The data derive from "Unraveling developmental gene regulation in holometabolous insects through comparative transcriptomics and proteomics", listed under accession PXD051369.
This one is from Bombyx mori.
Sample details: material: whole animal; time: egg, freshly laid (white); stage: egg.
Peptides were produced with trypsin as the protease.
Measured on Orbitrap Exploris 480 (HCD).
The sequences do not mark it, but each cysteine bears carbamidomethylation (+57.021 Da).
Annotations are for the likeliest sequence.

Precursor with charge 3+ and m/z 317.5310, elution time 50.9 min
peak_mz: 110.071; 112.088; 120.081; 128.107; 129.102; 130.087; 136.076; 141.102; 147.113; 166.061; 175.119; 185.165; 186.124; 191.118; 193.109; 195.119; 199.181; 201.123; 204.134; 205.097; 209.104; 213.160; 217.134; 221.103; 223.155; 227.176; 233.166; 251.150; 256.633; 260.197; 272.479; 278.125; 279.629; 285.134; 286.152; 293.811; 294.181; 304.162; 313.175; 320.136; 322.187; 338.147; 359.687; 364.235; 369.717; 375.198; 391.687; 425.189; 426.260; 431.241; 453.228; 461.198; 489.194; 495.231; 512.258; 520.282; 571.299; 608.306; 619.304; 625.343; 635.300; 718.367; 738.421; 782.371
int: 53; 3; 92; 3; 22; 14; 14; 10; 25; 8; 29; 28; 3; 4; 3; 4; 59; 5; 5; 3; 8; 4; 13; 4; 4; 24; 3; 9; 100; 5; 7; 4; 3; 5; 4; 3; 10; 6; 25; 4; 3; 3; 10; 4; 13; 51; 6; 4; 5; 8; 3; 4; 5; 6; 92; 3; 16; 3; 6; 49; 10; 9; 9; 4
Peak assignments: 175.119 is y1 +R, 304.162 is y2 +E, 375.198 is y3 +A, 512.258 is y4 +H, 256.633 is y4(2+), 625.343 is y5 +I, 313.175 is y5(2+), 738.421 is y6 +L, 369.717 is y6(2+), 426.260 is y7(2+) +L, 213.160 is b2 +VL, 286.152 is y2-H2O, 495.231 is y4-NH3, 185.165 is a2, 199.181 is LL-CO internal, 209.104 is HA internal, 223.155 is IH-CO internal, 227.176 is LL internal, 251.150 is IH internal, 320.136 is HAE-H2O internal, 322.187 is IHA internal, 338.147 is HAE internal, 364.235 is LIH internal, 110.071 is H immonium, 112.088 is R-NH3 immonium
Putative peptide: VLLIHAER
Estimated confidence: very high
Calculated mass: 949.5709 Da
Matched intensity: 62%
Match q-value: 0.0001
Observed mass: 949.571 Da